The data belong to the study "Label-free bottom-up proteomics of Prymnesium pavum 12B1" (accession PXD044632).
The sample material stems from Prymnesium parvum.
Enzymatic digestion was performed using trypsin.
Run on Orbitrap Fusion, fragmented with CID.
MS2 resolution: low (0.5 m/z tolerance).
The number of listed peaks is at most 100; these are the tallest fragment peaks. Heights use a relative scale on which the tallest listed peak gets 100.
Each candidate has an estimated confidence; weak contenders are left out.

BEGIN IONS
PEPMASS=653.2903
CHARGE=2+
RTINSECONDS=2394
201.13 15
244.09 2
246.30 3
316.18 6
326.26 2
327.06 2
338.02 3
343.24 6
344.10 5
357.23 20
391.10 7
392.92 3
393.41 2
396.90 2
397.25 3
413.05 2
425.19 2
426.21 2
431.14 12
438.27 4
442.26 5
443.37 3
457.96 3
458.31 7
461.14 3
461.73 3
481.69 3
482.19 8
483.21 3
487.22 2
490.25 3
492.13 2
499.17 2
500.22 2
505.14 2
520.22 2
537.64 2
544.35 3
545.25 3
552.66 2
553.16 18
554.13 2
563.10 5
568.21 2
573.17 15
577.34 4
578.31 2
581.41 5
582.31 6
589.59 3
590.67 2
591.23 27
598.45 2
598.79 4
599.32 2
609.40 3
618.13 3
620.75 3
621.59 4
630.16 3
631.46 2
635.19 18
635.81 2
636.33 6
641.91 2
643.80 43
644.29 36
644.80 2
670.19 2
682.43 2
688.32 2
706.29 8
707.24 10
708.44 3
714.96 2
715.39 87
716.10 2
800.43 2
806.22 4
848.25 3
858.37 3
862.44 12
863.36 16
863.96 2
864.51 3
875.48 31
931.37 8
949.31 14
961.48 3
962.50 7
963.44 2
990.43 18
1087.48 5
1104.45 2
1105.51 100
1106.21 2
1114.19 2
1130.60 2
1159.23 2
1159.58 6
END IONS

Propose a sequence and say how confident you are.
TVDDC[Carbamidomethyl]PC[Carbamidomethyl]TPIK
Reliability: firm, 99%

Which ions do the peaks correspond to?
| m/z | ion |
|---|---|
| 201.13 | b2 |
| 316.18 | b3 |
| 357.23 | y3 |
| 431.14 | b4 |
| 458.31 | y4 |
| 553.16 | y9²⁺ |
| 573.17 | b5-H2O |
| 591.23 | b5 |
| 643.80 | parent-H2O²⁺ |
| 670.19 | b6-H2O |
| 688.32 | b6 |
| 715.39 | y6 |
| 848.25 | b7 |
| 858.37 | y7-NH3 |
| 875.48 | y7 |
| 931.37 | b8-H2O |
| 949.31 | b8 |
| 990.43 | y8 |
| 1087.48 | y9-H2O |
| 1105.51 | y9 |
| 1159.58 | b10 |

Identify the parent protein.
Peptidyl-prolyl cis-trans isomerase (AB1Y20_010968, A0AB34ILJ8), residues 169 to 179.

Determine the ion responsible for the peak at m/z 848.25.
The peak at m/z 848.25 is the ion b7, which here means the first 7 residues (TVDDCPC), charge 1+.

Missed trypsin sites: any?
No missed cleavages.

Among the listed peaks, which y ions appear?
y3, y4, y6, y7, y8 and y9.